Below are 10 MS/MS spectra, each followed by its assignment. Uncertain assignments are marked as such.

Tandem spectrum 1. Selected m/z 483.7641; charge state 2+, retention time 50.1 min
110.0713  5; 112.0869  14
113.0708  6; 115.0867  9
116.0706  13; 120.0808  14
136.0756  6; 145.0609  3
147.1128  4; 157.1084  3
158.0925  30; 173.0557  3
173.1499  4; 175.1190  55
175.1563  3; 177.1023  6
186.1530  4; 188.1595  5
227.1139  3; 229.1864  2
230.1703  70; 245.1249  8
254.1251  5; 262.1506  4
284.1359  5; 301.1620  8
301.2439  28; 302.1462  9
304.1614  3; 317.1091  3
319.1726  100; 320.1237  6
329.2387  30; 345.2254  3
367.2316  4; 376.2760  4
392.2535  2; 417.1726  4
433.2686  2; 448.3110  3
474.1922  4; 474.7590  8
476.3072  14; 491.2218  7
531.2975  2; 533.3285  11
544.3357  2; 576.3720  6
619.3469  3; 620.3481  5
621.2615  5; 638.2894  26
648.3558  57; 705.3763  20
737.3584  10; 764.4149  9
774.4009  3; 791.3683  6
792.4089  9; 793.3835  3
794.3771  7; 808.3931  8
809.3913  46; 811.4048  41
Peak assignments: immonium R-NH3 (112.0869), immonium F (120.0808), internal GS (145.0609), y1-H2O (157.1084), y1-NH3 (158.0925), internal GD (173.0557), y1 (175.1190), tag ion (230.1703), y2-NH3 (245.1249), y2 (262.1506), y3-H2O (301.1620), a1 (301.2439), y3-NH3 (302.1462), internal GDGS (317.1091), y3 (319.1726), internal FGD (320.1237), b1 (329.2387), y4-NH3 (417.1726), a2 (448.3110), y5-NH3 (474.1922), precursor-H2O++ (474.7590), b2 (476.3072), y5 (491.2218), b3 (533.3285), y6-NH3 (621.2615), y6 (638.2894), b4 (648.3558), b5 (705.3763), a6 (764.4149), b6-H2O (774.4009), b6 (792.4089)
Peptide: [TMT6plex]-VFGDGSR - 0.99

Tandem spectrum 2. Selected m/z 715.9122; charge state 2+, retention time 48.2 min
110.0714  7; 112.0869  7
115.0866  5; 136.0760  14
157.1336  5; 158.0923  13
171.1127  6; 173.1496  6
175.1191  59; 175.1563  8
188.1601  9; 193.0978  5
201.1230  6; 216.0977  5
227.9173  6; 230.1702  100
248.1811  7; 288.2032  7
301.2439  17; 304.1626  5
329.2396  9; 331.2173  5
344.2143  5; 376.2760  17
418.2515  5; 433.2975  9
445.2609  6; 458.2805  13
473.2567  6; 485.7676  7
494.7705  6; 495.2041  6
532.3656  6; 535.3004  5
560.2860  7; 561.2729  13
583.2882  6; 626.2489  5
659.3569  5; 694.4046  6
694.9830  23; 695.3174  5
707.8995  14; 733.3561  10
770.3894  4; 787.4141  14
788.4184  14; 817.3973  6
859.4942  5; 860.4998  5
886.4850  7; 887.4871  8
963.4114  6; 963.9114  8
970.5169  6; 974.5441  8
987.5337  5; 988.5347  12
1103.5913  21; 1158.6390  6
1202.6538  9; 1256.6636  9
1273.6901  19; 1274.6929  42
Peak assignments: immonium R-NH3 (112.0869), y1-NH3 (158.0923), y1 (175.1191), tag ion (230.1702), a1 (301.2439), b1 (329.2396), b2 (458.2805), b4 (659.3569), b5-NH3 (770.3894), b5 (787.4141), b5 M+1 (788.4184), y8 (859.4942), b6 (886.4850), b6 M+1 (887.4871), b7-NH3 (970.5169), b7 (987.5337)
Peptide: [TMT6plex]-VENSQVTVAVR - 0.99

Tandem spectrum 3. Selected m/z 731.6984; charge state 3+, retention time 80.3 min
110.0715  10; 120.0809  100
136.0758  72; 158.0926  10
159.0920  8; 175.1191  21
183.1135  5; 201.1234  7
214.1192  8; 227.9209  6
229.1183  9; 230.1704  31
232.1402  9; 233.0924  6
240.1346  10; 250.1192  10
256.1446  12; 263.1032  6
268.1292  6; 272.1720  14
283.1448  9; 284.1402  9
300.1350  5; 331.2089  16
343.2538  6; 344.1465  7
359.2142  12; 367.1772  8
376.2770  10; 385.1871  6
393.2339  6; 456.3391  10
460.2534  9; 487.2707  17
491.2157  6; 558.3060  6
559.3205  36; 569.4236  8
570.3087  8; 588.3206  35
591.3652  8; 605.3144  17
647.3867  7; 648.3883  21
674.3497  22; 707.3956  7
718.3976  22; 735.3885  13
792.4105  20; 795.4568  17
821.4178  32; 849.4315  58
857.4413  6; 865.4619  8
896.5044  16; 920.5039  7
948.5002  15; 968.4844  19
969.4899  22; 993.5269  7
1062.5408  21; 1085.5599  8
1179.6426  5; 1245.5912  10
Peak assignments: immonium F (120.0809), immonium Y (136.0758), y1-NH3 (158.0926), y1 (175.1191), internal VE-CO (201.1234), internal VN (214.1192), internal VE (229.1183), tag ion (230.1704), y2 (232.1402), internal FD (263.1032), y3 (331.2089), internal DVE (344.1465), b1 (359.2142), y4 (460.2534), b2 (487.2707), internal FDVE (491.2157), y5 (559.3205), b3-H2O (570.3087), b3 (588.3206), y6 (674.3497), a4 (707.3956), b4 (735.3885), b5 (792.4105), y7 (821.4178), b6 (849.4315), a7 (920.5039), b7 (948.5002), y8 (968.4844), y8 M+1 (969.4899), b8 (1062.5408), y10 (1245.5912)
Peptide: [TMT6plex]-EQTFGGVNYFFDVEVGR - 0.99

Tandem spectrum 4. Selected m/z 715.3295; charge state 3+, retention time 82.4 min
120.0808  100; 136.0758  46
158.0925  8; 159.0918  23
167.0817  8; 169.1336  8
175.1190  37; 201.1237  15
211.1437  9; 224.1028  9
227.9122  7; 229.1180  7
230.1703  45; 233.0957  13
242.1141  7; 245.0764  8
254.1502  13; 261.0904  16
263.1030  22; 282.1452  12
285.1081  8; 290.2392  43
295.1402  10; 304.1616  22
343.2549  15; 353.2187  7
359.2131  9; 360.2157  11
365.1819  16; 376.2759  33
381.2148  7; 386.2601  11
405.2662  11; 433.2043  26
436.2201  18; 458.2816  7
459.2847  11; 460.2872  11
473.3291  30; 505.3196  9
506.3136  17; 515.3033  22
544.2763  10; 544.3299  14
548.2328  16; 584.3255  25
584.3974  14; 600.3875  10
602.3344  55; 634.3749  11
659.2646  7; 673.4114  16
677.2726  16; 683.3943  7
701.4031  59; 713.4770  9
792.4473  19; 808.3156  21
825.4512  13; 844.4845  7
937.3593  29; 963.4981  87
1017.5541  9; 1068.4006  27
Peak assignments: immonium F (120.0808), y1-NH3 (158.0925), y1 (175.1190), internal VE-CO (201.1237), internal VE (229.1180), tag ion (230.1703), internal ME-CO (233.0957), internal ED (245.0764), internal ME (261.0904), internal FD (263.1030), y2 (304.1616), b2 (386.2601), y3 (433.2043), b3 (515.3033), y4 (548.2328), b4-H2O (584.3255), b4 (602.3344), y5-H2O (659.2646), a5 (673.4114), y5 (677.2726), b5-H2O (683.3943), b5 (701.4031), y6 (808.3156), y7 (937.3593), b7 (963.4981), y8 (1068.4006)
Peptide: [TMT6plex]-GVESVFDIMEMEDEER - 0.99

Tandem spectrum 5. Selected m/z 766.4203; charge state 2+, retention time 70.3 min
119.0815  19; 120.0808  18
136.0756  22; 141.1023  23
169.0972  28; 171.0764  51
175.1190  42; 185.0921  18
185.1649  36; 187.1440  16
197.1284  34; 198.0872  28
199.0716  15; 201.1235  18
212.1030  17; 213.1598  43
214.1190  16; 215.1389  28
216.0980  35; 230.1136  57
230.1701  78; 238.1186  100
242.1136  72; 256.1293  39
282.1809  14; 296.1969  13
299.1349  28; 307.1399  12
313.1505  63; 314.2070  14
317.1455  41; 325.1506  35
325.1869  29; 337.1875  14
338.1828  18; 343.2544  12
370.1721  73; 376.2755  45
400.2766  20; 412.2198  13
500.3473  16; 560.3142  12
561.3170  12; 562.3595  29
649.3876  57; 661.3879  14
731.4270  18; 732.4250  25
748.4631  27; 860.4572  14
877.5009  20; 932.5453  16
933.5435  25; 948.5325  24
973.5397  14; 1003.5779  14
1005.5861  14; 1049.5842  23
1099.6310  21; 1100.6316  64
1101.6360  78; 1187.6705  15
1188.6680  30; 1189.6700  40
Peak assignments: b2 (171.0764), a3 (214.1190), tag ion (230.1701), b3 (242.1136), b4 (313.1505), b5 (370.1721), y1 (376.2755), y2 (562.3595), y3 (649.3876), y4-NH3 (731.4270), y4 (748.4631), y5 (877.5009), y6 (948.5325), y7 (1049.5842)
Peptide: [Acetyl]-AGAAGLTAEVSWK[TMT6plex] - 0.99

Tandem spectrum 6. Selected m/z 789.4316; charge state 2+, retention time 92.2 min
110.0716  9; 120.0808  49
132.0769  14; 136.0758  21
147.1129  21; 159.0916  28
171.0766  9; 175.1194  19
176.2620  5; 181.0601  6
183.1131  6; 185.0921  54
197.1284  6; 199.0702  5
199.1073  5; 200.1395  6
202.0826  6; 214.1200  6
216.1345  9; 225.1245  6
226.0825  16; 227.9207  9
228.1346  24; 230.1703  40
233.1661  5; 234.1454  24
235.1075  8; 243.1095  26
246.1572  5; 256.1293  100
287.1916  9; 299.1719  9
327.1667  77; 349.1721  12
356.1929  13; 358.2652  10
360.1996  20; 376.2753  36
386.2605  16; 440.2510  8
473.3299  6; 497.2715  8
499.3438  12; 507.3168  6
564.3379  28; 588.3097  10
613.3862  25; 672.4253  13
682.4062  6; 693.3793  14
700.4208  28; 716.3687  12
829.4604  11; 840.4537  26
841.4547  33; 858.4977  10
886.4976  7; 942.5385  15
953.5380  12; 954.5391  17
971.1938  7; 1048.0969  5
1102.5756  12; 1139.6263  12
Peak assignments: immonium F (120.0808), b2 (185.0921), internal AAA (214.1200), a3 (228.1346), tag ion (230.1703), b3 (256.1293), a4 (299.1719), b4 (327.1667), y1-H2O (358.2652), y1 (376.2753), b5 (440.2510), b6 (497.2715), y2 (507.3168), y3 (564.3379), y4 (693.3793), y5 (840.4537), y6 (953.5380)
Peptide: [Acetyl]-AAAALGQLFEGMK[TMT6plex] - 0.99

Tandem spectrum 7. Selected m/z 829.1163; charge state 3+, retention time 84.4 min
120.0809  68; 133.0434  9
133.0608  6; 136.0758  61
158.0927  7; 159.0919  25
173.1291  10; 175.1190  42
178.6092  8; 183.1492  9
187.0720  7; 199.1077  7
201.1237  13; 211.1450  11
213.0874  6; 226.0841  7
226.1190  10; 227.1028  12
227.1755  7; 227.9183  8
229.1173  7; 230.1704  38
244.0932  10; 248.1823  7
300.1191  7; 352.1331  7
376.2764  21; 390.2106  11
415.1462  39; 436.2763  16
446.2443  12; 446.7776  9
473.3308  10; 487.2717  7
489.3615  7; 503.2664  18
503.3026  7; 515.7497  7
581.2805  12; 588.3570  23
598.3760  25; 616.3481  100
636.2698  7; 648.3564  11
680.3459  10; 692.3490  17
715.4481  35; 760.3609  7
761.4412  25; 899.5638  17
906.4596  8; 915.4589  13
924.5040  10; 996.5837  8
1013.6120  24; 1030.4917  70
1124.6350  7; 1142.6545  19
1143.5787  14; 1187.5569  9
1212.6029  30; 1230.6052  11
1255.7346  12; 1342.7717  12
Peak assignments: y1-NH3 (158.0927), internal LS-CO (173.1291), y1 (175.1190), internal LP-CO (183.1492), internal EG (187.0720), internal LS (201.1237), internal LP (211.1450), internal EN-H2O (226.0841), internal IL (227.1755), internal DL (229.1173), tag ion (230.1704), internal EN (244.0932), internal PSD (300.1191), y3 (390.2106), internal PSDD (415.1462), b2 (446.2443), b3 (503.2664), a4 (588.3570), b4 (616.3481), y6 (715.4481), y8 (899.5638), b7 (915.4589), y9-NH3 (996.5837), y9 (1013.6120), b8 (1030.4917), y10-H2O (1124.6350), y10 (1142.6545), b9 (1143.5787), b10-H2O (1212.6029), b10 (1230.6052), y11 (1255.7346), y12 (1342.7717)
Peptide: [TMT6plex]-SEGLPSDDLSIENALVILQSR - 0.99

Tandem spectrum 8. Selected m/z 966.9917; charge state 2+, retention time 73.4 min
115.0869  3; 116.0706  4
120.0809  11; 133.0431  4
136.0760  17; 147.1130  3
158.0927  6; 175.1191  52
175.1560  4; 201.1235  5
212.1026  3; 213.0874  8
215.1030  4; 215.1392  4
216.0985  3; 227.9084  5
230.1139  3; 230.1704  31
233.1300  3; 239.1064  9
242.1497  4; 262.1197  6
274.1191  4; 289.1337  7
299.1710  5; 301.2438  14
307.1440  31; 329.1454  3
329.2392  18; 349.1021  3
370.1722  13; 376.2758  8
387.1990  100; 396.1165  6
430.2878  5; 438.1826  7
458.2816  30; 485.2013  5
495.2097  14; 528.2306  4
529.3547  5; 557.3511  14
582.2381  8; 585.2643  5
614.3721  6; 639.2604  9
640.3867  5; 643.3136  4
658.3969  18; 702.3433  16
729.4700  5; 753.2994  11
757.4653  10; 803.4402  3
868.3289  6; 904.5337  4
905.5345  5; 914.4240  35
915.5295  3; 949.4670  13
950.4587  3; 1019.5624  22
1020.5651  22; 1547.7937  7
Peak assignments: immonium F (120.0809), y1-NH3 (158.0927), y1 (175.1191), internal VT (201.1235), internal DP (213.0874), tag ion (230.1704), a1 (301.2438), b1 (329.2392), y3-NH3 (370.1722), y3 (387.1990), a2 (430.2878), b2 (458.2816), y4-NH3 (485.2013), internal PDSLD (528.2306), a3 (529.3547), b3 (557.3511), b4-H2O (640.3867), b4 (658.3969), y6 (702.3433), a5 (729.4700), b5 (757.4653), b6 (904.5337), b6 M+1 (905.5345), y8 (914.4240), b7 (1019.5624), b7 M+1 (1020.5651)
Peptide: [TMT6plex]-VEVTVFDPDSLDPDR - 0.99

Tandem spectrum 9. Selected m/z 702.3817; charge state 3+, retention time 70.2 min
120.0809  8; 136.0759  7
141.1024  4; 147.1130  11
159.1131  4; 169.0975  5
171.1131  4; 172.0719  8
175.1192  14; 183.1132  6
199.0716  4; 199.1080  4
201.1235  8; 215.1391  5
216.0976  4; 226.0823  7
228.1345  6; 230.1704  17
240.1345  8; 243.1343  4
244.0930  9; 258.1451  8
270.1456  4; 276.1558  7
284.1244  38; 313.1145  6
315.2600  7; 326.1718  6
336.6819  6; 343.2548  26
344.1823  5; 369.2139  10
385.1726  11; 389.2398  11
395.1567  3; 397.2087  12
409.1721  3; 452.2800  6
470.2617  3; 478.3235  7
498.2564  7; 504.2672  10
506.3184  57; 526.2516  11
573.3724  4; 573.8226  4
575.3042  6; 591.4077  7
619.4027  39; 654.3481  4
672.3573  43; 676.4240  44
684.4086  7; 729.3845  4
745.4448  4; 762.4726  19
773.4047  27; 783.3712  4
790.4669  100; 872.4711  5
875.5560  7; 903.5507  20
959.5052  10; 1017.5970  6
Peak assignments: immonium Y (136.0759), tag ion (230.1704), b6++ (573.8226), y5 (872.4711), y6 (959.5052), b5 (1017.5970)
Peptide: [TMT6plex]-TK[TMT6plex]EAEESYMMAK[TMT6plex] - 0.50

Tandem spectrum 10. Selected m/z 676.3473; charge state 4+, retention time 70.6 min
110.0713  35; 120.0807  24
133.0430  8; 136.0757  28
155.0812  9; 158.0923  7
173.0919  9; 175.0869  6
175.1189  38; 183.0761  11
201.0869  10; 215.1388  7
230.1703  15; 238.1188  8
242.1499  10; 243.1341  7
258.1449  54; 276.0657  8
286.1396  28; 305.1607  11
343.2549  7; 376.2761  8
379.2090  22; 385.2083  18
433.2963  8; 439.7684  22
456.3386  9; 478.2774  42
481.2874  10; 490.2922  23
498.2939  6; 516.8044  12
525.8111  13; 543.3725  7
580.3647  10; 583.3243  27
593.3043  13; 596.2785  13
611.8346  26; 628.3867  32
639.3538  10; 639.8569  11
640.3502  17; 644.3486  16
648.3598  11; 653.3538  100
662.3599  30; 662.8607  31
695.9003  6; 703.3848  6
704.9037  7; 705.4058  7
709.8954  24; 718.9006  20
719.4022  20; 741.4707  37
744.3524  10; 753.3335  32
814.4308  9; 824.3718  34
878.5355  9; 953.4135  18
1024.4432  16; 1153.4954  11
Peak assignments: immonium H (110.0713), immonium F (120.0807), immonium C(cam) (133.0430), internal TA-H2O (155.0812), y1-NH3 (158.0923), internal TA (173.0919), y1 (175.1189), internal EA-H2O (183.0761), internal EA (201.0869), internal TL (215.1388), tag ion (230.1703), internal EL (243.1341), internal C[Carbamidomethyl]D (276.0657), y2-NH3 (305.1607), y3 (379.2090), b6++ (439.7684), y4 (478.2774), b7-H2O++ (481.2874), b7++ (490.2922), b8-H2O++ (516.8044), b8++ (525.8111), b9++ (583.3243), y5 (593.3043), b10++ (611.8346), b4 (628.3867), b11-H2O++ (653.3538), b11++ (662.3599), b11++ M+1 (662.8607), b12-H2O++ (709.8954), b12++ (718.9006), b12++ M+1 (719.4022), b5 (741.4707), y6 (753.3335), y7 (824.3718), b6 (878.5355), y8 (953.4135), y9 (1024.4432), y10 (1153.4954)
Peptide: [TMT6plex]-AVVELHTADGTLIEAEAC[Carbamidomethyl]DVGFR - 0.99

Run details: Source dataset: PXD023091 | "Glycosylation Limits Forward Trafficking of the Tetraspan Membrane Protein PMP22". Sample source (organism): Homo sapiens. HEK293 cells transfected with myc-PMP22 variants; anti-myc co-IP from CHAPS lysates, chloroform/methanol precipitation, trypsin digestion, TMT 6-plex labelling; MudPIT LC-MS/MS on Q Exactive HF or Exploris 480, DDA HCD. The sample: strain: HEK293; material: cell lysate; treatment: anti-myc co-immunoprecipitation (PMP22 bait); extract: anti-myc immunoprecipitate; method: TMT 6-plex, MudPIT LC-MS/MS. Cleaved with trypsin. The data were collected using HCD fragmentation.